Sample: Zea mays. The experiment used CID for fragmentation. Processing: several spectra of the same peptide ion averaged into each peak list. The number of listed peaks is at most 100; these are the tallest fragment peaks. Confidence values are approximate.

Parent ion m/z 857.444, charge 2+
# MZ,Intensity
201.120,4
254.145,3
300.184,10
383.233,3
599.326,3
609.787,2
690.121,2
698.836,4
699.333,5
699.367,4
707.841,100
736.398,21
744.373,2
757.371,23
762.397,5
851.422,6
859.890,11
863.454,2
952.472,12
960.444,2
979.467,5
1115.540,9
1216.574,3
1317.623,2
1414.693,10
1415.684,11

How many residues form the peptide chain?
15 amino acid residues.

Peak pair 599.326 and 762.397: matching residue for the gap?
The step is 163.071; tyrosine (Y) has residue mass 163.063 and matches it.

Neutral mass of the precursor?
1712.873 Da, calculated as (m/z − 1.00728) × 2.

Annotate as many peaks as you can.
* 707.841 = y12²⁺
* 757.371 = y13²⁺
* 736.398 = y6
* 952.472 = y8
* 1415.684 = y12+i
* 1414.693 = y12
* 300.184 = b3
* 1115.540 = y9
* 851.422 = y7
* 699.333 = y12-NH3²⁺
* 762.397 = b7
* 201.120 = b2
* 698.836 = y12-H2O²⁺
* 599.326 = b6
* 383.233 = y3
* 1216.574 = y10
* 863.454 = b8
* 1317.623 = y11
* 744.373 = b7-H2O
* 960.444 = b9-H2O

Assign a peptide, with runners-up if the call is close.
TVVPTTYTDPQQHVK (very strong, 99%)

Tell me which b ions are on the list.
b2, b3, b6, b7 and b8.